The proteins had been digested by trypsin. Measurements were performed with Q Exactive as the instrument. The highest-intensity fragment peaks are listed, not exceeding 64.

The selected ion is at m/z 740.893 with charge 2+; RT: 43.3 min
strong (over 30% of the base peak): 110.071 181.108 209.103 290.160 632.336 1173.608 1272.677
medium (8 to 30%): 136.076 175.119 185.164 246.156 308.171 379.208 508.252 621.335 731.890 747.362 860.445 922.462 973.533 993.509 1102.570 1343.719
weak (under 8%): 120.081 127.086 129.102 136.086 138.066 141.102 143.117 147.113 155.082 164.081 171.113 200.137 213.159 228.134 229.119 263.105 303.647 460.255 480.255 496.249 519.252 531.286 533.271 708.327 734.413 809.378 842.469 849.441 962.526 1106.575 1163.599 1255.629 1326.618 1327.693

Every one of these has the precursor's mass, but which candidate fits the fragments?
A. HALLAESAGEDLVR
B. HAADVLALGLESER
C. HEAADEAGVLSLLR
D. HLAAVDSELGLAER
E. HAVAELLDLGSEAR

E: HAVAELLDLGSEAR.

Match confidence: 99%
What each peak is:
175.12: y_1
246.16: y_2
519.25: y_5
632.34: y_6
747.36: y_7
860.45: y_8
973.53: y_9
1102.57: y_10
1173.61: y_11
1272.68: y_12
1343.72: y_13
209.10: b_2
308.17: b_3
379.21: b_4
508.25: b_5
621.34: b_6
734.41: b_7
849.44: b_8
962.53: b_9
1106.58: b_11
290.16: b_3-18
181.11: a_2
480.26: a_5
731.89: precursor-18^2
143.12: internal-AV-28
171.11: internal-AV
229.12: internal-LD
110.07: imm(H)